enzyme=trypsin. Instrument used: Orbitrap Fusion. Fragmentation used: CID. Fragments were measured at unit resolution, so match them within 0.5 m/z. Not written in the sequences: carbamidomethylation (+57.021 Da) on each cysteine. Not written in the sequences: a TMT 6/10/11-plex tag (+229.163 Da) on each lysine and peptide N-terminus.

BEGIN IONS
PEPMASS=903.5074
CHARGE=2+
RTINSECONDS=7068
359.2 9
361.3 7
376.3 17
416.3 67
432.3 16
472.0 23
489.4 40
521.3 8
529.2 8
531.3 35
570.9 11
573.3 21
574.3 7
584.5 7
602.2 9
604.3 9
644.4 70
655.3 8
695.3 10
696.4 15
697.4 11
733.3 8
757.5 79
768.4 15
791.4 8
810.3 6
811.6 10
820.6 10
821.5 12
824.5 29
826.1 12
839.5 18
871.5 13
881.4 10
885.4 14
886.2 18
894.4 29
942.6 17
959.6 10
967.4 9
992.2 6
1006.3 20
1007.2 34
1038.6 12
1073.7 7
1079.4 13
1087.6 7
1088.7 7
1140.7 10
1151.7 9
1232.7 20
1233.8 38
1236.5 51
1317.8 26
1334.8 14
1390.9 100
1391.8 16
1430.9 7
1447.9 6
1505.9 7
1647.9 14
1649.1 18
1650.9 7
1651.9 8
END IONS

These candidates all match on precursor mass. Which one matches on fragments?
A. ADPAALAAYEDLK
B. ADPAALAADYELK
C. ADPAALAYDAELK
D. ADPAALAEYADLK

A fits best. The b and y ion matches total 18 for A, 15 for B, 15 for C and 16 for D.

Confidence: 99%
Ion assignments: {"y1": 376.3, "y2": 489.4, "y7": 1038.6, "y8": 1151.7, "y11": 1390.9, "y12": 1505.9, "b2": 416.3, "b4": 584.5, "b5": 655.3, "b6": 768.4, "b7": 839.5, "b9": 1073.7, "b11": 1317.8, "b12": 1430.9, "y1-NH3": 359.2, "b7-H2O": 821.5, "a7": 811.6, "precursor-H2O^2+": 894.4, "y11 isotope": 1391.8}